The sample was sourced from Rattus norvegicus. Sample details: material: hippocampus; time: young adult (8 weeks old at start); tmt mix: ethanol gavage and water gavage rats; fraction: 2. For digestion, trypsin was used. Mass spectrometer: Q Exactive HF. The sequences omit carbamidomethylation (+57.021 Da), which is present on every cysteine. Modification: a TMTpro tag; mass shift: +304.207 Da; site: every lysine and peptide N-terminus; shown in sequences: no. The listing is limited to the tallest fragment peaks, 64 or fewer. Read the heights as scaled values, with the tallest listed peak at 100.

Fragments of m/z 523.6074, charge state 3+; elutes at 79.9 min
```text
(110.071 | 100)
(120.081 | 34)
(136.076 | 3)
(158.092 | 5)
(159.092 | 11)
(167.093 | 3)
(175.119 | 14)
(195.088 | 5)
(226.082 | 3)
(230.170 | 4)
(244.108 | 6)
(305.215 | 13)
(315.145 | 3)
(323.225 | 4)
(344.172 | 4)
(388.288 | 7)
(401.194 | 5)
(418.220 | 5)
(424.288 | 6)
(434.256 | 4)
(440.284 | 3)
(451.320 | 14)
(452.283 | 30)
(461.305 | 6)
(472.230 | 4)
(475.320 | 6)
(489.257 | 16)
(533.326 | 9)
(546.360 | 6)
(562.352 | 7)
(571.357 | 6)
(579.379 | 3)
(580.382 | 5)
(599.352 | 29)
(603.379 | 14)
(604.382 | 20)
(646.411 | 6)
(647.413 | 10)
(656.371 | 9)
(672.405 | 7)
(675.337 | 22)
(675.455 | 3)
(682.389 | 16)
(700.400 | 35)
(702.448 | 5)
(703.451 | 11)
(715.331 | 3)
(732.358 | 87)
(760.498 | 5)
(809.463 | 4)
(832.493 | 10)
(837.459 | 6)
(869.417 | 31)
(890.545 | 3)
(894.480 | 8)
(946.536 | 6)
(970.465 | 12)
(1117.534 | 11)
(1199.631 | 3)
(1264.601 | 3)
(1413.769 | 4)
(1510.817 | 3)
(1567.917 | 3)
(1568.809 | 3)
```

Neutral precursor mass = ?
1567.800 Da, i.e. (m/z − 1.00728) × 3.

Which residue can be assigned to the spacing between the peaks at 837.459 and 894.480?
Gap 57.021: glycine (G), residue mass 57.021.

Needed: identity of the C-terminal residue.
Arginine, written R.

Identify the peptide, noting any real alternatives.
* FFTHGWAGWR (0.99)

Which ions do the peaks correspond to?
immonium H 110.071 | y6 732.358 | b3 700.400 | immonium F 120.081 | y7 869.417 | b1 452.283 | b2 599.352 | y5 675.337 | y4 489.257 | b3-H2O 682.389 | y1 175.119 | whole tag 305.215 | y8 970.465 | y9 1117.534 | immonium W 159.092 | b5 894.480 | a3 672.405 | a1 424.288 | a2 571.357 | int GW 244.108 | b4 837.459 | int HG 195.088 | y1-NH3 158.092 | y3 418.220 | y3-NH3 401.194 | y4-NH3 472.230 | y2-NH3 344.172 | a4 809.463 | y6-NH3 715.331 | prec 1568.809 | int GWA 315.145 | int HG-CO 167.093

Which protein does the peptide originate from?
A-kinase anchor protein 12 (Akap12, Q5QD51), residues 287 to 296.

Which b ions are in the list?
b1, b2, b3, b4 and b5.

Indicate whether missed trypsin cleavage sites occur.
There are none.